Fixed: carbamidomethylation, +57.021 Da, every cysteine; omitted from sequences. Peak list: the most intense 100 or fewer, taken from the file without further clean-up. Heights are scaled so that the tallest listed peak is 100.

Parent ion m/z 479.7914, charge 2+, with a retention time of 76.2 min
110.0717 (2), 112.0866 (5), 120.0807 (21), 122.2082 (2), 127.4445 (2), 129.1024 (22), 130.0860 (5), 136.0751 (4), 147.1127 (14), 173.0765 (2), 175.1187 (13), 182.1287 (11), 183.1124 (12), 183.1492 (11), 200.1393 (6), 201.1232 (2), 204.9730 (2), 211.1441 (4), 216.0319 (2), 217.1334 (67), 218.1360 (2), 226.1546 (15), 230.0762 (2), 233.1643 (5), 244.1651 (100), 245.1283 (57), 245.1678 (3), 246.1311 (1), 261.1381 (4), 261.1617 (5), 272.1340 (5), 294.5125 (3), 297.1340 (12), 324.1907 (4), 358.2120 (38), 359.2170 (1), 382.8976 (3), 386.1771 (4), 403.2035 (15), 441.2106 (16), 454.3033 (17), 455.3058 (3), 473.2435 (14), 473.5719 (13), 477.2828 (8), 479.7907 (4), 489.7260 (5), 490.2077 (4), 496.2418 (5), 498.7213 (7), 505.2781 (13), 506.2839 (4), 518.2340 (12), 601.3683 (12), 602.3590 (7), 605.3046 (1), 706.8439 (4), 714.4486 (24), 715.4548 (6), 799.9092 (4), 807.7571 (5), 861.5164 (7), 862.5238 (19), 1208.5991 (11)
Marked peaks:
m/z 147.11: y1
m/z 244.17: y2
m/z 454.30: y4
m/z 601.37: y5
m/z 714.45: y6
m/z 861.52: y7
m/z 245.13: b2
m/z 358.21: b3
m/z 505.28: b4
m/z 129.10: y1-H2O
m/z 130.09: y1-NH3
m/z 226.15: y2-H2O
m/z 217.13: a2
m/z 477.28: a4
m/z 479.79: precursor++
m/z 183.15: internal PI-CO
m/z 211.14: internal PI
m/z 233.16: internal FI-CO
m/z 261.16: internal FI
m/z 120.08: F immonium
m/z 218.14: a2 isotope
m/z 245.17: y2 isotope
m/z 246.13: b2 isotope
m/z 359.22: b3 isotope
m/z 455.31: y4 isotope
m/z 506.28: b4 isotope
m/z 715.45: y6 isotope
Best hit: PFIFPIPK, 0.99
Modified residues: none | Monoisotopic mass: 957.5688 Da | Bonds covered: 6 of 7 | Order not shown by the fragments: P5-I6

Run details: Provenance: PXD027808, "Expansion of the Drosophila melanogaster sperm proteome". Source organism: Drosophila melanogaster. Recorded for this sample: strain: w1118; material: sperm from seminal vesicles; time: 7 days old; medium: cornmeal medium. Digested with trypsin. Analysis was carried out on Q Exactive.